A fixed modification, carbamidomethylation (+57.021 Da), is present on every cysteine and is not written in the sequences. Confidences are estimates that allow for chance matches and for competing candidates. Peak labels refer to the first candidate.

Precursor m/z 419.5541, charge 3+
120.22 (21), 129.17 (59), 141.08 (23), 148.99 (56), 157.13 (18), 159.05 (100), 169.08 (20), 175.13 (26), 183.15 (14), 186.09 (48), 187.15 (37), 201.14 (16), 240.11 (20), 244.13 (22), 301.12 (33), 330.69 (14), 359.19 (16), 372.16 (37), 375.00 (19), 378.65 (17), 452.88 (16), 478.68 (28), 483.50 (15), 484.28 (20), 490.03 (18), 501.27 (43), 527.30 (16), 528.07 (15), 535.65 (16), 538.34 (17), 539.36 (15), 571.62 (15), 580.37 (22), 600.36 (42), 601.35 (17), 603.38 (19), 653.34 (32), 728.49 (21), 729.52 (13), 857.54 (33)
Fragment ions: a2 (159.05), y1-H2O (129.17), y5 (501.27), y6 (600.36), y4 (372.16), y3 or b3 (301.12), y8 (857.54), y9^2 or b9^2 (478.68), y2 (244.13), y7 (728.49), y5-NH3 (484.28), b2-H2O (169.08), y6+i (601.35), b7^2 (378.65), y10^2 (535.65), y11^2 (571.62)
Proposed sequence: DANVEKVEAGPK
Reliability: firm
Chemical formula: C53H89N15O20
Precursor error: -0.3 ppm
Backbone bonds with an ion: 8 of 11
Species: Methylorubrum extorquens
Neutral mass: 1255.640 Da
Order not fixed by the main ion series: N3-V4, A9-G10, P11-K12

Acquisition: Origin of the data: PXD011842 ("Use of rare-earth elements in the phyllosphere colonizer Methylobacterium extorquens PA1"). This sample is of Methylorubrum extorquens PA1 origin. The sample: strain: PA1; material: bacterial cells. Cleaved with trypsin. Mass spectrometer Orbitrap Fusion, fragmentation HCD. The fragment scans are low resolution (about ±0.5 m/z).